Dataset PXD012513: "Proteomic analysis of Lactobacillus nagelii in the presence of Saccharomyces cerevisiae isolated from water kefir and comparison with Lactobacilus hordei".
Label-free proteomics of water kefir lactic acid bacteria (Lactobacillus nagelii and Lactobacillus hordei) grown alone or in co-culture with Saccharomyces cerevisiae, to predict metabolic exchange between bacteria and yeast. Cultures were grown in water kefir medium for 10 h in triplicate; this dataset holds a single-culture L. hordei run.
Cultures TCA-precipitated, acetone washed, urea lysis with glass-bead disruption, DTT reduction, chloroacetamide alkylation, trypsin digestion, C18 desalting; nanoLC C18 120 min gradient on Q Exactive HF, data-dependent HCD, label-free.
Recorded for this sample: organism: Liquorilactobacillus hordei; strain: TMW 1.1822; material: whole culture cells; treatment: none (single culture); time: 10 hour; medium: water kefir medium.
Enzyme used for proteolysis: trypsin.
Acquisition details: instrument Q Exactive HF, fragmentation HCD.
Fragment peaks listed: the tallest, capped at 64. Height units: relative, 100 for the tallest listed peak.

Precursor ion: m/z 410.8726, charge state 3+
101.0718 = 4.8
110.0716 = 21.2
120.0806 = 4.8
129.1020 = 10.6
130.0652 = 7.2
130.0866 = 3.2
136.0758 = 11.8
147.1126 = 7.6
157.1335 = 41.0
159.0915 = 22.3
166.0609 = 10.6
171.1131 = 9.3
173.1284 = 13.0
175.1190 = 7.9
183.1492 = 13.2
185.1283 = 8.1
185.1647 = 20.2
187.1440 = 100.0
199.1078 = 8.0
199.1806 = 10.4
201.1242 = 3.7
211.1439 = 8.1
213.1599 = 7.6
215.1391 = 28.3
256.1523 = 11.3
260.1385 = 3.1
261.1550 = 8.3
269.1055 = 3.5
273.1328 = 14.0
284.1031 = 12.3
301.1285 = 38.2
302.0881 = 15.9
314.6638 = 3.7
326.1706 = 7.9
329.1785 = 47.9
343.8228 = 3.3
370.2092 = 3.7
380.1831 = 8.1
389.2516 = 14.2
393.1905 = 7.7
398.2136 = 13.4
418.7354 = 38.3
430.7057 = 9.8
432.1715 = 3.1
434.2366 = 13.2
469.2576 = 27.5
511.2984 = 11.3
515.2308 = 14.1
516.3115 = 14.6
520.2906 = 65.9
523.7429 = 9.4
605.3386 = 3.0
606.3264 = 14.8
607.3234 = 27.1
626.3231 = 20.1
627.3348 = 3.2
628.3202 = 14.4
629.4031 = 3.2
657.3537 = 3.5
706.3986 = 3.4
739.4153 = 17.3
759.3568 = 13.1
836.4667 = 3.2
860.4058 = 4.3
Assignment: AIWTMGHATSR
Probability: 99%
Modifications: none
Share of listed intensity explained: 20%
Protein match: Transcriptional regulator (BSQ50_11720, A0A3Q8D1D6)
Position in protein: 19-29
Taxon: Liquorilactobacillus nagelii
Order taken from the database: A1-I2, G6-H7, A8-S10
What each peak is: 157.1335 [a2]; 159.0915 [immonium W]; 110.0716 [immonium H]; 628.3202 [y6]; 515.2308 [y9-NH3 2+]; 434.2366 [y4]; 759.3568 [y7]; 430.7057 [y8 2+]; 523.7429 [y9 2+]; 185.1283 [b2]; 380.1831 [y7 2+]; 175.1190 [y1]; 860.4058 [y8]; 314.6638 [y6 2+]